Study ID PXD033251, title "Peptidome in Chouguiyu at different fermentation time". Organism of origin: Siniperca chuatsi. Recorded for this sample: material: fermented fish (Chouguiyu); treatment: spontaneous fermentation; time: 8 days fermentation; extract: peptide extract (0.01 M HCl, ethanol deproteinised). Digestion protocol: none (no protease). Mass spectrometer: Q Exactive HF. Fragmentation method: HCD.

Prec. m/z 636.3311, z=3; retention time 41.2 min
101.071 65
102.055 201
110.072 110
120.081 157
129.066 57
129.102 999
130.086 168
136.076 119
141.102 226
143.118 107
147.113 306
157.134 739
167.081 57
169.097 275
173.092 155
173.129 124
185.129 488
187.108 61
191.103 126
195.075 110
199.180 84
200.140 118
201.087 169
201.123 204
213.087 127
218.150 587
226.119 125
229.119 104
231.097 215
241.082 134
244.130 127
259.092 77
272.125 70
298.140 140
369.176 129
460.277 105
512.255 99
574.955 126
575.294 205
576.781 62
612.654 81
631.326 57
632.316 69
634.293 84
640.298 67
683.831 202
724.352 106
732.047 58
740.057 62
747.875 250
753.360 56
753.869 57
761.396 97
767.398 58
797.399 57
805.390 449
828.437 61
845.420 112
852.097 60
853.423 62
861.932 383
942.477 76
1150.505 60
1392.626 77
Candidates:
- ALIDKVDEERYDLEAK 99%
Error: +1.6 ppm | Share of listed intensity explained: 70% | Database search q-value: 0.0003 | Order not fixed by the main ion series: E9-D12, L13-E14
Peak identities: 147.113 is y1, 218.150 is y2, 460.277 is y4, 512.255 is y8++, 576.781 is y9++, 634.293 is y10++, 683.831 is y11++, 747.875 is y12++, 805.390 is y13++, 861.932 is y14++, 574.955 is y14+++, 612.654 is y15+++, 185.129 is b2, 724.352 is b12++, 845.420 is b14++, 129.102 is y1-H2O, 130.086 is y1-NH3, 200.140 is y2-H2O, 201.123 is y2-NH3, 853.423 is y14-NH3++, 157.134 is a2, 173.092 is internal-EA-CO, 201.087 is internal-EA, 229.119 is internal-ID, 231.097 is internal-EE-CO, 241.082 is internal-EE-H2O, 244.130 is internal-DK, 259.092 is internal-EE, 102.055 is imm E, 136.076 is imm Y, 575.294 is y14+++ isotope